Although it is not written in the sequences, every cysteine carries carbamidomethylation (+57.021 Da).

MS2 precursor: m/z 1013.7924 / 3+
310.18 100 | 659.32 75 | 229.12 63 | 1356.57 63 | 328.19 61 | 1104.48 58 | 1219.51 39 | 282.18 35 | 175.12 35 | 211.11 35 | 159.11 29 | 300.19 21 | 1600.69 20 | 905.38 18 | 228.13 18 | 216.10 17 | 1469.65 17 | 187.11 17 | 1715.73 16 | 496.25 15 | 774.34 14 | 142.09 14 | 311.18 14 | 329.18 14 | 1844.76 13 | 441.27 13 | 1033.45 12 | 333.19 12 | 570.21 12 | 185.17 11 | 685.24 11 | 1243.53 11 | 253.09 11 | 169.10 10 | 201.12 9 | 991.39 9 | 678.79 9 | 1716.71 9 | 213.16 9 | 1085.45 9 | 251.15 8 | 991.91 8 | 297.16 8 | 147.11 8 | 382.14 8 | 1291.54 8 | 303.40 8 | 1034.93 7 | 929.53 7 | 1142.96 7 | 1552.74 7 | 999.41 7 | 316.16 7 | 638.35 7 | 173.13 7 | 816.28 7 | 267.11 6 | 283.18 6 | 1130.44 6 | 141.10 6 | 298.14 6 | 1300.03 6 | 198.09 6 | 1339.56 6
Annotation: 175.12 is y1, 333.19 is y3, 496.25 is y4, 659.32 is y5, 774.34 is y6, 905.38 is y7, 1033.45 is y8, 1104.48 is y9, 1219.51 is y10, 1356.57 is y11, 678.79 is y11++, 1469.65 is y12, 1600.69 is y13, 1715.73 is y14, 1844.76 is y15, 1034.93 is y17++, 1085.45 is y18++, 1142.96 is y19++, 1300.03 is y22++, 142.09 is b1, 229.12 is b2, 328.19 is b3, 441.27 is b4, 316.16 is y3-NH3, 1291.54 is y22-NH3++, 211.11 is b2-H2O, 310.18 is b3-H2O, 638.35 is b6-H2O, 201.12 is a2, 300.19 is a3, 159.11 is SV-CO internal, 169.10 is SV-H2O internal, 185.17 is VI-CO internal, 187.11 is SV internal, 198.09 is NT-H2O internal, 213.16 is VI internal, 216.10 is NT internal, 228.13 is IN internal, 251.15 is IH internal, 253.09 is HD internal, 267.11 is HE internal, 329.18 is INT internal, 382.14 is HED internal
Best match: [Acetyl]-VSVINTVDTSHEDMIHDAQMDYYGTR, 99%
Modifications: acetylation on the N-terminus; Formula: C128H195N35O47S2; Calculated mass: 3038.3386 Da; Error: +5.5 ppm; Matched intensity: 83%; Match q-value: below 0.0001; Protein's organism: Felis catus

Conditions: Taxon: Felis catus. Recorded for this sample: material: brain tissue; health: healthy. Peptides were generated by digestion with trypsin. Fragmentation: HCD; instrument: Q Exactive HF.